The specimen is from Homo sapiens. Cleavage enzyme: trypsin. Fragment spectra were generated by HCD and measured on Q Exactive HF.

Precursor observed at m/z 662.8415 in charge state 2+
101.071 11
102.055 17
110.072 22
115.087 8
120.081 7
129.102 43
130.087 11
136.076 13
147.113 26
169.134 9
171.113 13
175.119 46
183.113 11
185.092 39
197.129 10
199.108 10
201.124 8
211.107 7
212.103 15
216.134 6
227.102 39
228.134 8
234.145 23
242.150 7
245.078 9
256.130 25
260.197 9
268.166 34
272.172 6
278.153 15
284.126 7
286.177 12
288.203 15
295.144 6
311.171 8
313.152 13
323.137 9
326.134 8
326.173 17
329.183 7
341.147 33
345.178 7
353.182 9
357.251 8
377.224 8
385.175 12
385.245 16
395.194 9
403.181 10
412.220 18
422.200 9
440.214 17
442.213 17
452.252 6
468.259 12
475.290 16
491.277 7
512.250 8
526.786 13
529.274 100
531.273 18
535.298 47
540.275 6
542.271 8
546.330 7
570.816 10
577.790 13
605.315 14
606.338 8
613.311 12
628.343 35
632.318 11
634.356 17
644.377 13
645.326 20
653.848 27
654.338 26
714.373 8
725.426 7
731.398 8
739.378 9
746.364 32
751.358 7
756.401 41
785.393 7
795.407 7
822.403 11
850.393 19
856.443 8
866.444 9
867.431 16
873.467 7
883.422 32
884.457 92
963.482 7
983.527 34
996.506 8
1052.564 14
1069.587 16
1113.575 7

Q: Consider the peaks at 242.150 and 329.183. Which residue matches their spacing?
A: The peaks are 87.033 apart, matching serine (S) with residue mass 87.032.

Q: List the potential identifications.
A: VAASLHNTPMGAR [almost certain, 99%]

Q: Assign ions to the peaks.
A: Imm-H = 110.072, b2 = 171.113, y1 = 175.119, b3 = 242.150, b4-H2O = 311.171, b4 = 329.183, y8²⁺ = 442.213, y5 = 531.273, b11²⁺ = 540.275, y10²⁺ = 542.271, y11²⁺ = 577.790, y12²⁺ = 613.311, y6 = 632.318, precursor-NH3²⁺ = 654.338, y7 = 746.364, b9-H2O = 873.467, y8 = 883.422, y9 = 996.506
Likely co-fragmented peptide: GGPEVQQVPAGER (2+), giving b3 = 212.103, b4 = 341.147, b5 = 440.214, y5 = 529.274, y6 = 628.343, y7 = 756.401, b8 = 795.407, y8 = 884.457, y9 = 983.527